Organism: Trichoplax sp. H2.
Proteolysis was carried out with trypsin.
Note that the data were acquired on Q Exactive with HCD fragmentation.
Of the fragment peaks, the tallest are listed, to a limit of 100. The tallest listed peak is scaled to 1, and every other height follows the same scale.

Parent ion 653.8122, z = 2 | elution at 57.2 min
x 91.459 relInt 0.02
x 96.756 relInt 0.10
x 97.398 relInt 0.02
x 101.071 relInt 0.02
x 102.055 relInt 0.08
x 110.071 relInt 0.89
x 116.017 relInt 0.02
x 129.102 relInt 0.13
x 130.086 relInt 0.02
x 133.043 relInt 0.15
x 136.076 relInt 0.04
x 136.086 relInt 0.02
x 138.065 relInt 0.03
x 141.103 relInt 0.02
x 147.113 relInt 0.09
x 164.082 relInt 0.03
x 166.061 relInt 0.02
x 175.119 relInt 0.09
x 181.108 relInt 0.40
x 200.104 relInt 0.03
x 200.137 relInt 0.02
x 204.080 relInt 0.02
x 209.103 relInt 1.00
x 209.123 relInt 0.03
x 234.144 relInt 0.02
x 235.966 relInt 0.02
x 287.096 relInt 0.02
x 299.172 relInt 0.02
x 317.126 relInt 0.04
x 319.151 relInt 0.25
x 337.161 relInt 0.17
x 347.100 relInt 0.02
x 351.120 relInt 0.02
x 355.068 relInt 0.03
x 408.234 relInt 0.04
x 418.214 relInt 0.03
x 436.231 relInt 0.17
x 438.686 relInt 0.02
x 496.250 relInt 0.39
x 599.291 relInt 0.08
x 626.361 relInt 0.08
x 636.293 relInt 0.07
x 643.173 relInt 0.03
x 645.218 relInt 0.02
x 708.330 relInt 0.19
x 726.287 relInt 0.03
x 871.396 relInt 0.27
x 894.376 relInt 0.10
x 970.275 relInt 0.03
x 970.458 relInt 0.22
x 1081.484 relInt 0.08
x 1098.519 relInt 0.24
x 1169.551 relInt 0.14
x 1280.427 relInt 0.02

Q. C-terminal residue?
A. The residue is arginine (R).

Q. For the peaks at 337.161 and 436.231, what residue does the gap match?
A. The observed gap, 99.070, agrees with the residue mass of valine (V), 99.068.

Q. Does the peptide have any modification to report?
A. No modification to report.

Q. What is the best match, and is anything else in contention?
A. HAQVYPDGTYR, probability 0.99

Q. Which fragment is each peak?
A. y_1 = 175.12, y_4 = 496.25, y_6 = 708.33, y_7 = 871.40, y_8 = 970.46, y_9 = 1098.52, y_10 = 1169.55, b_2 = 209.10, b_3 = 337.16, b_4 = 436.23, b_5 = 599.29, y_9-17 = 1081.48, b_3-18 = 319.15, b_4-18 = 418.21, a_2 = 181.11, a_4 = 408.23, internal AQ = 200.10, internal AQV = 299.17, immonium Q = 101.07, immonium H = 110.07, immonium Y = 136.08

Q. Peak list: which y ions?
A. y1, y4, y6, y7, y8, y9 and y10.

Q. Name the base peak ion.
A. m/z 209.103 is identified as b_2, representing the first 2 residues (HA), charge 1+.